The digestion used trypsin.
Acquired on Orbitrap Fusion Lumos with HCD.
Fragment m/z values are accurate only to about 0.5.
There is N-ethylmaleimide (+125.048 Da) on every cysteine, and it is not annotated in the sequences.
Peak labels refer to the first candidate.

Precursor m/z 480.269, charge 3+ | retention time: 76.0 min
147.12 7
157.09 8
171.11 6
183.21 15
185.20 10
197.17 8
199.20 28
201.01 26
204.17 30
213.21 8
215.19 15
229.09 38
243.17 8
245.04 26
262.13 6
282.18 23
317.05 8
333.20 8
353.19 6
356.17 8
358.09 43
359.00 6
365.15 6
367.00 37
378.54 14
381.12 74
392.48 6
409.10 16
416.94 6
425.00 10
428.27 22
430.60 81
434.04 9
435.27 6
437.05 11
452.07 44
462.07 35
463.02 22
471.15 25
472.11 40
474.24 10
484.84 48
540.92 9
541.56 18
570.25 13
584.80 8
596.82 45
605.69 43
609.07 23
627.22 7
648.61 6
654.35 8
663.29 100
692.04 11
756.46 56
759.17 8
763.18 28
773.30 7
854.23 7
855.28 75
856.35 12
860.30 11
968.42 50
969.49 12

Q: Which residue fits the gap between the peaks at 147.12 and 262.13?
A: The gap equals 115.01 and corresponds to aspartate (D), which has a residue mass of 115.03.

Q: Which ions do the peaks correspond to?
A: {"y1 +K": 147.12, "y2 +D": 262.13, "y4 +PL": 472.11, "y5 +H": 609.07, "y6 +F": 756.46, "y6^2": 378.54, "y7 +V": 855.28, "y7^2": 428.27, "y8 +I": 968.42, "y8^2": 484.84, "y9^2 +I": 541.56, "y10^2 +E": 605.69, "y11^2 +D": 663.29, "b2 +ID": 229.09, "b3 +E": 358.09, "b4 +I": 471.15, "y2-NH3": 245.04, "b6-H2O^2": 333.20, "a2": 201.01, "parent-H2O^3": 474.24, "b3+i": 359.00, "y7+i": 856.35, "y8+i": 969.49}

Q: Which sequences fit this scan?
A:
- IDEIIVFHPLDK, high, 99%

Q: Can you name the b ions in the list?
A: b2, b3 and b4.

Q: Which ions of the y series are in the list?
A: y1, y2, y4, y5, y6, y7, y8, y9, y10 and y11.